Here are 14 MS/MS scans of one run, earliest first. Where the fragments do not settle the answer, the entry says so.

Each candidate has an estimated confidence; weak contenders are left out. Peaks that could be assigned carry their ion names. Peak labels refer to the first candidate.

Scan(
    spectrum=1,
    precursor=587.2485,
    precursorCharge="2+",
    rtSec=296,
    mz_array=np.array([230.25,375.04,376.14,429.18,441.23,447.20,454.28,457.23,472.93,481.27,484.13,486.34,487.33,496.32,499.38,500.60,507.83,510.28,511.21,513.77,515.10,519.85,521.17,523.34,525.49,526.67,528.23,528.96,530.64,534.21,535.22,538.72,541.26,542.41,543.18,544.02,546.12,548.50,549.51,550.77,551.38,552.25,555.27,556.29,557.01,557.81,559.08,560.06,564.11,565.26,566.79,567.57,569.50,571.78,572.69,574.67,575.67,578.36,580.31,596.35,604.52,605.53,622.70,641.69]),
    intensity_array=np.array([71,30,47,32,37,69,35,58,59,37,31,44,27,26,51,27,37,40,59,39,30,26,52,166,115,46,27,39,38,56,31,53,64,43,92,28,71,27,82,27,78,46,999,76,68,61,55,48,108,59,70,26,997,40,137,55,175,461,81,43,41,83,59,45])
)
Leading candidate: none found

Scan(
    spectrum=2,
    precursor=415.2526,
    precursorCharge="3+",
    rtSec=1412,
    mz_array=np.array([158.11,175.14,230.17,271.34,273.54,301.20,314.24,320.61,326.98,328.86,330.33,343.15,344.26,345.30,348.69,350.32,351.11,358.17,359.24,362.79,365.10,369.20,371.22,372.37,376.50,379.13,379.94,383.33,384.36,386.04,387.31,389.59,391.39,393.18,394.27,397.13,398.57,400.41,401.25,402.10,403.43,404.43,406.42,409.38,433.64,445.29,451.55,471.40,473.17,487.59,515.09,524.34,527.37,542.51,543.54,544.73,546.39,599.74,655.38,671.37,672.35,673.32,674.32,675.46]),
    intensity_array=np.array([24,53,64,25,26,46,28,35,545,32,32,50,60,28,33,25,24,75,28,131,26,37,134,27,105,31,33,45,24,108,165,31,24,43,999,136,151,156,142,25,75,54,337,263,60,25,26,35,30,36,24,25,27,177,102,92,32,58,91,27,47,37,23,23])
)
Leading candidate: unidentified

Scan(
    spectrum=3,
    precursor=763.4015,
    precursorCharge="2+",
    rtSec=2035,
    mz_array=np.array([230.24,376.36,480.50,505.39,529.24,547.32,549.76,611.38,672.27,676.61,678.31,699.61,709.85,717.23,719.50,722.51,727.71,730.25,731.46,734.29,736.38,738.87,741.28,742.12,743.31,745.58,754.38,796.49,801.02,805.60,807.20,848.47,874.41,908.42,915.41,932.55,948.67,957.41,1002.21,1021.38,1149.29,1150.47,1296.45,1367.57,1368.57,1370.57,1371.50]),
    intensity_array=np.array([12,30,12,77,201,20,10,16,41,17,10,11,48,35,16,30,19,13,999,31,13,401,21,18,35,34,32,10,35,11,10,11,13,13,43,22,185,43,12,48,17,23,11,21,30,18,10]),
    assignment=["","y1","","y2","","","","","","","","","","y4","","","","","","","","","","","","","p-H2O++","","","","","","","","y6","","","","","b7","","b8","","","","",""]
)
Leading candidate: (+229.16)-M(+15.99)FSPTPDEK(+229.16) (90%)
Intensity explained: 10%
Species: Homo sapiens
Residues the ladder does not order: M1-S3, P4-T5, P6-D7

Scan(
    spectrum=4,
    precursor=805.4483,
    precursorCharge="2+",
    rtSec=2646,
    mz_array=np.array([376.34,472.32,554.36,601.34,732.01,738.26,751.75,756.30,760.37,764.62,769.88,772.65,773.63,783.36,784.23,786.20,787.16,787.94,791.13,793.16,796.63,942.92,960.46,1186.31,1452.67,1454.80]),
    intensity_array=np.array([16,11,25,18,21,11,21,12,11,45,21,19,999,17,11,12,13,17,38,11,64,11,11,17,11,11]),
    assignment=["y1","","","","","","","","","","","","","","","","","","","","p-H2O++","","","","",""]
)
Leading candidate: (+229.16)-LEEANSM(+15.99)LTK(+229.16) (90%)
Intensity explained: 5%
Species: Homo sapiens
Residues the ladder does not order: L1-T9

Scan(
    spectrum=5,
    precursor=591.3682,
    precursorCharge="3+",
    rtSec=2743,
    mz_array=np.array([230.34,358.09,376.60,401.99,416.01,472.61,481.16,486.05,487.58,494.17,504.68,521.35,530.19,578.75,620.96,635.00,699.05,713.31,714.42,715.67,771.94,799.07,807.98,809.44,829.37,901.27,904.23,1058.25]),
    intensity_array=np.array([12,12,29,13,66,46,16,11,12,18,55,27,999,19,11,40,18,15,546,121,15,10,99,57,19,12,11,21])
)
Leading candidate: unassigned

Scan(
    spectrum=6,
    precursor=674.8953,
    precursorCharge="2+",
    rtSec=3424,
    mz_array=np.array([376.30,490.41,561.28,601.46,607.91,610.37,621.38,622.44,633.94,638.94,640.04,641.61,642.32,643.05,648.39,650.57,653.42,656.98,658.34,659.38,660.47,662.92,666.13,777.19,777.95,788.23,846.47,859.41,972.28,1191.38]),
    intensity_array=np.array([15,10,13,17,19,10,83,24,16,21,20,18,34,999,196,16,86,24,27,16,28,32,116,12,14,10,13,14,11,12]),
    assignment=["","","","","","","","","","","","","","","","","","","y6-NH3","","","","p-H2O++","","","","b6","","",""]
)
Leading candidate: (+229.16)-M(+15.99)LAITANTLR (80%)

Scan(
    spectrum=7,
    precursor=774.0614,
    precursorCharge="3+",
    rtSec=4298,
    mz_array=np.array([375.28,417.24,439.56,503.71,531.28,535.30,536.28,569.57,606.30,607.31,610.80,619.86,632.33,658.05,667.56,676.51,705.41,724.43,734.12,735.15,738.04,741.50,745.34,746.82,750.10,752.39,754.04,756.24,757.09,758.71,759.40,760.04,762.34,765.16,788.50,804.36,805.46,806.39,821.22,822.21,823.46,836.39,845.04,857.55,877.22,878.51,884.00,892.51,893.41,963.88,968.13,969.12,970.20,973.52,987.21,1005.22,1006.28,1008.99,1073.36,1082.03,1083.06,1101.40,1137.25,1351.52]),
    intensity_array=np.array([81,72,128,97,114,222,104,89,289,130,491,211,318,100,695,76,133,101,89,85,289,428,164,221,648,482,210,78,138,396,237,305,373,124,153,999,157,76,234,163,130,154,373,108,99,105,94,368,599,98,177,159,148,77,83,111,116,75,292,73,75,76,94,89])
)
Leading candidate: not identified

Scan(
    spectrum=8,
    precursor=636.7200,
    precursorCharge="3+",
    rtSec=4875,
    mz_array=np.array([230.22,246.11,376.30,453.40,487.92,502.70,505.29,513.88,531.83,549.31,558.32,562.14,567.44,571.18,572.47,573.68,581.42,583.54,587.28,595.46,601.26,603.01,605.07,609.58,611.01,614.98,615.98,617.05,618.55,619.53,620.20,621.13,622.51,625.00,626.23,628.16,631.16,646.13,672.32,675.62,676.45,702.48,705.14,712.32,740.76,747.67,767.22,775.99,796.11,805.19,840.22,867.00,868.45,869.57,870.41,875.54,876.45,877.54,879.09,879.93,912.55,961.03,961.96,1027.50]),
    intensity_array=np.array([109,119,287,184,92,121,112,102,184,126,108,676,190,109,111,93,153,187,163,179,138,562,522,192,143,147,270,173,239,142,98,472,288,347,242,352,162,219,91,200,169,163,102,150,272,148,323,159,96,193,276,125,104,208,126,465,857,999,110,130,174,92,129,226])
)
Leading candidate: unassigned

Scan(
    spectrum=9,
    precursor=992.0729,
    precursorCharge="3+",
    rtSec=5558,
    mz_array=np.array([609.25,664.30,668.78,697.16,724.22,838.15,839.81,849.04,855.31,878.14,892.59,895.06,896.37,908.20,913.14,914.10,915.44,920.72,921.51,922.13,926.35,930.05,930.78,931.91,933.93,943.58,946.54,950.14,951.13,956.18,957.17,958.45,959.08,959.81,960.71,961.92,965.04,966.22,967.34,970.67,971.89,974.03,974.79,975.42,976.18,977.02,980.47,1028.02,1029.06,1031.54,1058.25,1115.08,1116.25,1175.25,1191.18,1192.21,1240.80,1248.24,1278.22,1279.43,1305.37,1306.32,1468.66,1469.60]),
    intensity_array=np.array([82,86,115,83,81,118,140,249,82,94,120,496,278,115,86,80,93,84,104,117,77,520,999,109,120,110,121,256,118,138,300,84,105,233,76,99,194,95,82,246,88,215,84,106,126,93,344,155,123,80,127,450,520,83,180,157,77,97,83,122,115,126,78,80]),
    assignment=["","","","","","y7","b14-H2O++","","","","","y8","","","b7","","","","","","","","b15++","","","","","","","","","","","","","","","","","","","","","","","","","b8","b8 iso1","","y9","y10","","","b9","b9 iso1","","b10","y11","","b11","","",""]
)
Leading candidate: (+229.16)-GSYGGFDDYGGYNNYGYGNDGFDDR (99%)
Intensity explained: 32%
Species: Homo sapiens
Residues the ladder does not order: G1-D7, Y12-N14, N19-R25

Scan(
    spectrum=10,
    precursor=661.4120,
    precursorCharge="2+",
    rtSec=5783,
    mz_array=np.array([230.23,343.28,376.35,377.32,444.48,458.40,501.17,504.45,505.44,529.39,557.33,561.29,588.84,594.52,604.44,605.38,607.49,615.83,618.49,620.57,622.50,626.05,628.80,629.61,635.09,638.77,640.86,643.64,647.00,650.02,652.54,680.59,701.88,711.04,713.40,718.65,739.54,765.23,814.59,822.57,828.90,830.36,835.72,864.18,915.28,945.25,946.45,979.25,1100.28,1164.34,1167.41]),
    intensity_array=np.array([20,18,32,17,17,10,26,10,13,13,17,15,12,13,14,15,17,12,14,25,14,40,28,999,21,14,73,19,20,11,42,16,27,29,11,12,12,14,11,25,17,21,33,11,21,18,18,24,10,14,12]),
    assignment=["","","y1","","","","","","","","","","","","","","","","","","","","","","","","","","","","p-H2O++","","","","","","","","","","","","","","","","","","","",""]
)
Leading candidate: (+229.16)-LTIM(+15.99)LEK(+229.16) (90%)
Intensity explained: 4%
Species: Homo sapiens
Residues the ladder does not order: L1-E6

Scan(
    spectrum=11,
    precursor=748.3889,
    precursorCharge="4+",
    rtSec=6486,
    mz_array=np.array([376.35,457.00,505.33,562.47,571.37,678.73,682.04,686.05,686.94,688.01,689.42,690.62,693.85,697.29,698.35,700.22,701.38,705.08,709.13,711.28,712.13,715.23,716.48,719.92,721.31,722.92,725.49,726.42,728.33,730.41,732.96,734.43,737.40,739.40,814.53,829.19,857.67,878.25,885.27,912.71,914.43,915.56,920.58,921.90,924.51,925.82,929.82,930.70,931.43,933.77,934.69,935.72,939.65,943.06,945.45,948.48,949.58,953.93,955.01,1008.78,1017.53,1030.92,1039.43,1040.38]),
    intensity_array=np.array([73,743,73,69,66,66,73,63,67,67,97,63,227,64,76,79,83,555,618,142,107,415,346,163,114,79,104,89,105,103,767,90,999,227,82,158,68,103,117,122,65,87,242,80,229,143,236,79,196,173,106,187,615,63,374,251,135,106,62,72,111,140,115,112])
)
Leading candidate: no peptide assigned

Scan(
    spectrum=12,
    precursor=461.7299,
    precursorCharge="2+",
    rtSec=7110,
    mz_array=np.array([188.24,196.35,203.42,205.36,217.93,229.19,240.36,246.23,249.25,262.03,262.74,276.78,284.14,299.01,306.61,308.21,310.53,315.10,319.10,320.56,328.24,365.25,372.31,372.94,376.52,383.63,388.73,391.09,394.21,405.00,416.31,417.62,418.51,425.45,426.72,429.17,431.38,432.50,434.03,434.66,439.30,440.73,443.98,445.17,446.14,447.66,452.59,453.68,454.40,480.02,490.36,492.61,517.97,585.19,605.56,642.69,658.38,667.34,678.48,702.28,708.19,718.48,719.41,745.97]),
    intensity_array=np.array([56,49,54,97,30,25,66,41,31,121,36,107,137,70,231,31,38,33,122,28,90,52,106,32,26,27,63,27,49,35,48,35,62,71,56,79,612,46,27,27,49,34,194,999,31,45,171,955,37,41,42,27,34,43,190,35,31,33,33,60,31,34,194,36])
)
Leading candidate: no peptide assigned

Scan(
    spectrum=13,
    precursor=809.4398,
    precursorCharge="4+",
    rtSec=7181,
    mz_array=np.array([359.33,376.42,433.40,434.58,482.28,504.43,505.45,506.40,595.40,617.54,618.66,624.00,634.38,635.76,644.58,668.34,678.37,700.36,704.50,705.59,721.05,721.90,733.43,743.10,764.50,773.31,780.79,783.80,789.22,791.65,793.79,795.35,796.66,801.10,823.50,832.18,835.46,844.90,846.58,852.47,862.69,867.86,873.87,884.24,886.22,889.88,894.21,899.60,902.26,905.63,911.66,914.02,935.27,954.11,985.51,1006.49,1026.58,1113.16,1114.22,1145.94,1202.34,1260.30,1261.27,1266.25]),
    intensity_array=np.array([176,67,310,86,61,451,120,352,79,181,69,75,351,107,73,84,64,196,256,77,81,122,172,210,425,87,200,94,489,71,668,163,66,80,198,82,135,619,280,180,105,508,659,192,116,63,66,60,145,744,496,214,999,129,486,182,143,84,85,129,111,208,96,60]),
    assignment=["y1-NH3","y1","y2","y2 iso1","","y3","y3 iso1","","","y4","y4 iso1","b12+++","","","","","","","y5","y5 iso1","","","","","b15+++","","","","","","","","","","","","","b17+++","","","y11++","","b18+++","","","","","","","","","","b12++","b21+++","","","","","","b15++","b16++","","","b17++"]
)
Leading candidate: (+229.16)-SRAEAESM(+15.99)YQIK(+229.16)YEELQSLAGK(+229.16) (99%)
Intensity explained: 37%
Species: Homo sapiens
Residues the ladder does not order: S1-I11, Y13-E15

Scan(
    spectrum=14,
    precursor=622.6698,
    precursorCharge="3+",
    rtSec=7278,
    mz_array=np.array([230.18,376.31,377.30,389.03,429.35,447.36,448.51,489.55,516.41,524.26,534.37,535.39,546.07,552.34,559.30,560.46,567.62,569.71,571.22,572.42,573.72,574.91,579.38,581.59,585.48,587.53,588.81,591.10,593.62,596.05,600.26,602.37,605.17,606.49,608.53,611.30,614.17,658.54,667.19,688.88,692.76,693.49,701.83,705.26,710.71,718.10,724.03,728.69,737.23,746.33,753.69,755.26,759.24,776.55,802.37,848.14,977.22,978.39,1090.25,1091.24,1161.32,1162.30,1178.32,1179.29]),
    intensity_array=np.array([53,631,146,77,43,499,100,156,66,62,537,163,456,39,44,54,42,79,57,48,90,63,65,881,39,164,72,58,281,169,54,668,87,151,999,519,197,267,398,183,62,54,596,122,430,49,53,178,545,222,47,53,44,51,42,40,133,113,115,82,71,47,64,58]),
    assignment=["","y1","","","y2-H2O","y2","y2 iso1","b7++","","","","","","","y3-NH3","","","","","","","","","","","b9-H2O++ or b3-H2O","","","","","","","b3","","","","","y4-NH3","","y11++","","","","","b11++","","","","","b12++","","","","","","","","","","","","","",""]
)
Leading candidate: (+229.16)-M(+15.99)LDGDVTDVVEAK(+229.16) (99%)
Intensity explained: 23%
Species: Homo sapiens
Residues the ladder does not order: M1-L2, G4-T7, D8-E11

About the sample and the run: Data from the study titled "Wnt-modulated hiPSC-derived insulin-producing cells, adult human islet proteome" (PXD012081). The origin of the sample is Homo sapiens. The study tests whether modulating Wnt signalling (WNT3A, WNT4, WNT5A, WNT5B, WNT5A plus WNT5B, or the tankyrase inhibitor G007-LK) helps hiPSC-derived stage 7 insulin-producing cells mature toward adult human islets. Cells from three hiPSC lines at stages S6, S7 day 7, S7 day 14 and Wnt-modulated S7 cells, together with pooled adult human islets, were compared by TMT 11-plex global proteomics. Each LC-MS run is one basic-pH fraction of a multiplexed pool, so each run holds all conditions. Recorded for this sample: run type: fraction series; material: hiPSC-derived pancreatic endocrine cells and adult pancreatic islets (mixed in TMT pool); extract: basic pH reversed-phase peptide fraction. Protein digestion was performed with trypsin. Spectra were acquired by CID fragmentation; the instrument was Orbitrap Fusion. Fragment masses are of low resolution, good to about 0.5 m/z.